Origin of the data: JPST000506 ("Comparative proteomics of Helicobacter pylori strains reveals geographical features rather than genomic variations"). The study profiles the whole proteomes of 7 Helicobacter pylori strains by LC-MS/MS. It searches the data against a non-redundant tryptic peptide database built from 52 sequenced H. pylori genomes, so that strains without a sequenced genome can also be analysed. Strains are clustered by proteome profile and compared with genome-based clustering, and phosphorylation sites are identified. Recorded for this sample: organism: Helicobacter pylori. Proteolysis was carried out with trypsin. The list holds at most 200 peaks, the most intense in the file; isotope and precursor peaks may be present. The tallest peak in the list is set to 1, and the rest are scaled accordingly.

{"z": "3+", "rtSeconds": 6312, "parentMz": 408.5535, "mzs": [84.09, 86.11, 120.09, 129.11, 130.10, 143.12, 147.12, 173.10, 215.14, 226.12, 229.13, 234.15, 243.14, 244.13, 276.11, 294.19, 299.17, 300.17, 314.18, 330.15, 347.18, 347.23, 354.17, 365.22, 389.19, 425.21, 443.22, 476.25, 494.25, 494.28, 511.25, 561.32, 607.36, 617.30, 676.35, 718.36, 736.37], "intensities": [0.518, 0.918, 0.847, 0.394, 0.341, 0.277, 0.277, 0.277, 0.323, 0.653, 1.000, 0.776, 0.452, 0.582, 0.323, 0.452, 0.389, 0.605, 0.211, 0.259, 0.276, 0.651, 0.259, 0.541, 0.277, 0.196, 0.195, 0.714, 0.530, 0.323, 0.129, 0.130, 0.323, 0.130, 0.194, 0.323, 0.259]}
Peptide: VSGMLEIEAFK
Estimated confidence: 99%
Calculated monoisotopic mass: 1222.6268 Da
Precursor mass error: +9.7 ppm
Explained intensity: 32%
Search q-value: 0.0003
Peak annotations: 294.19 y2, 365.22 y3, 494.25 y4, 607.36 y5, 736.37 y6, 244.13 b3, 617.30 b6, 476.25 y4-H2O, 718.36 y6-H2O, 226.12 b3-H2O, 389.19 SGML internal, 443.22 EIEA internal